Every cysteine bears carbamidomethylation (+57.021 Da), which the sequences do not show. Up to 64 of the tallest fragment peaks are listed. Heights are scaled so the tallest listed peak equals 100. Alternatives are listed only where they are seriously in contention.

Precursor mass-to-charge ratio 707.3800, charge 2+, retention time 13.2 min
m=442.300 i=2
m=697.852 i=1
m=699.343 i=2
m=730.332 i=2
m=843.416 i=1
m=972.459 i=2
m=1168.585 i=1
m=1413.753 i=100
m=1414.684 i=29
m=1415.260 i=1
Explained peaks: 442.300 y4, 730.332 b6, 843.416 b7, 972.459 b8, 1168.585 b10, 1413.753 precursor
Plausible peptides:
  REESVEIEPVVK: 90%
PTMs: none
Elemental formula: C61H104N16O22
Precursor mass error: -4.0 ppm
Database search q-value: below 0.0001
Protein match: Hyalurononglucosaminidase (Amuc_0052, B2ULA9)
Neutral mass: 1412.745 Da

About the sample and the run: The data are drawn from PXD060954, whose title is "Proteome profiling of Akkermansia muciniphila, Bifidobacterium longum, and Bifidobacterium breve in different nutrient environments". Source species: Akkermansia muciniphila ATCC BAA-835. Sample details: strain: ATCC BAA-835; treatment: monoculture; medium: BHI base medium; material: cell pellet; time: 24 h. Digested with trypsin. Instrument used: timsTOF Pro.